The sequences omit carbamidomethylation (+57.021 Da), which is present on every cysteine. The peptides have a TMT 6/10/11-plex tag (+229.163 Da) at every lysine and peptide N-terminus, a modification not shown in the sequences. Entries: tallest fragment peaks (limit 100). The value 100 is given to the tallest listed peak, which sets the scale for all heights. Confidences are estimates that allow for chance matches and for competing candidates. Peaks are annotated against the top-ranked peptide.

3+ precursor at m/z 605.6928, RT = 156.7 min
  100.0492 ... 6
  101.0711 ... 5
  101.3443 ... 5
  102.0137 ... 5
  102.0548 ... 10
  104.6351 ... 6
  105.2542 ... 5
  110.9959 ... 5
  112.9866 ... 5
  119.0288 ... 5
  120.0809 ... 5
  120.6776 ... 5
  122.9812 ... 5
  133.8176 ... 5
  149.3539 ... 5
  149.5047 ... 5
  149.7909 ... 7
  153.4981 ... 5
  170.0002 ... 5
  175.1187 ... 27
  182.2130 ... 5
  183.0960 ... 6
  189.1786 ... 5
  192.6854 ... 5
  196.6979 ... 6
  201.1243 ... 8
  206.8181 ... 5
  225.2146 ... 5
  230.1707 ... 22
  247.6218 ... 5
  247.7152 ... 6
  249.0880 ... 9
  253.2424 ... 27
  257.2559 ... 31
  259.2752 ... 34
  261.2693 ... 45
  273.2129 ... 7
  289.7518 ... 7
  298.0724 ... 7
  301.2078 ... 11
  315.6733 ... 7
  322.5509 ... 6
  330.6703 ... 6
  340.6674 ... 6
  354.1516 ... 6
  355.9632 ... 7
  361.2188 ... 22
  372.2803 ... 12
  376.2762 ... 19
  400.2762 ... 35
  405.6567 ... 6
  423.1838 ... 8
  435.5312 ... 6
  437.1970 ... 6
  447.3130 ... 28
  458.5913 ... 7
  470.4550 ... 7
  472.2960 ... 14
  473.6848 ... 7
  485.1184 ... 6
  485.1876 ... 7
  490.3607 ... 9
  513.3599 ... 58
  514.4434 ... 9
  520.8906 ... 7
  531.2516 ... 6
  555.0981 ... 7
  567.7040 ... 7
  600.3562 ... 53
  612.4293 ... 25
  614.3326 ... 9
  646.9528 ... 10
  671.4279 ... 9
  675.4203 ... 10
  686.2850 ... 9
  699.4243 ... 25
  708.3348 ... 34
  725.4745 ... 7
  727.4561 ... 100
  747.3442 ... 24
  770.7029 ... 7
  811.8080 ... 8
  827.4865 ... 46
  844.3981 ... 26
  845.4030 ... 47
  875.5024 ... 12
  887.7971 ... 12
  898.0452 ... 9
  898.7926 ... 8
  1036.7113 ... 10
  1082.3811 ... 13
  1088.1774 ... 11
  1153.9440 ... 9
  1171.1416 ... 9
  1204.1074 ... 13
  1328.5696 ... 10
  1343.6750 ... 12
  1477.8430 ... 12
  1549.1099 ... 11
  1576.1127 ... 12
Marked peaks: [(376.2762, "y1 +K"), (447.3130, "y2 +A"), (675.4203, "y4 +DL"), (875.5024, "y6 +AE"), (472.2960, "b2 +LE"), (600.3562, "b3 +Q"), (699.4243, "b4 +V"), (827.4865, "b5 +Q"), (671.4279, "a4"), (101.0711, "imm. Q"), (102.0548, "imm. E"), (230.1707, "whole tag")]
Candidate peptides:
- LEQVQLAEDLAK: 99%
Modifications: only the fixed ones
Chemical formula: C75[13C]8H141N17[15N]2O25
Theoretical neutral mass: 1814.0555 Da
Backbone bonds with an ion: 8 of 11
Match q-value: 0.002
From protein: CCDC81 HU domain-containing protein (MGAL_10B040399, A0A8B6F3E2)
Organism: Mytilus galloprovincialis
Neutral mass: 1814.057 Da

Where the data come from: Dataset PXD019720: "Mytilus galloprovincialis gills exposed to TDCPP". The analysed material came from Mytilus galloprovincialis. Sample details: run type: fraction series; material: gills; mixed conditions: control, solvent control (acetone) and TDCPP 10 µg/L at 7 and 28 days; extract: high pH reversed-phase peptide fraction; fraction: fraction 4. Proteolysis was carried out with trypsin. Tandem mass spectra were obtained on LTQ Orbitrap Elite.